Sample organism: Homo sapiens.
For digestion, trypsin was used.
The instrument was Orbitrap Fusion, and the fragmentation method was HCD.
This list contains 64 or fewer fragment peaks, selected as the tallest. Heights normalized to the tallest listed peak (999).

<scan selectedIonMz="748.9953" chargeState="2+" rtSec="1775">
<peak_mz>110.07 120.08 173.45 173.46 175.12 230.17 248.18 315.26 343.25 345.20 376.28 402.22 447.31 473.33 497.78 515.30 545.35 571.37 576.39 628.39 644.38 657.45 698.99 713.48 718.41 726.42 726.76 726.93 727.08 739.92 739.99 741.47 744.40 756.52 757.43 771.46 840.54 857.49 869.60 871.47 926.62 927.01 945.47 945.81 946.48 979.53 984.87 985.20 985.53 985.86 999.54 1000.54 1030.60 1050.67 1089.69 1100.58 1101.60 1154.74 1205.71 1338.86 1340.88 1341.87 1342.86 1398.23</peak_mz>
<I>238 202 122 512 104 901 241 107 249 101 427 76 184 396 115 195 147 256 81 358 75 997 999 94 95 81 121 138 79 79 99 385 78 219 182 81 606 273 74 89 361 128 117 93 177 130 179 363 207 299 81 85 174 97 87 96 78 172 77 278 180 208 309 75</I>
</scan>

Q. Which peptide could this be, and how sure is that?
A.
1. [TMT6plex]-LK[Succinyl]GIVPLAK[TMT6plex] (0.90)

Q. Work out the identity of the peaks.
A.
376.28,y1
447.31,y2
657.45,y4
756.52,y5
869.60,y6
926.62,y7
1154.74,y8
343.25,b1
571.37,b2
628.39,b3
741.47,b4
840.54,b5
1050.67,b7
315.26,a1
713.48,a4
739.99,precursor-H2O^2
230.17,intact tag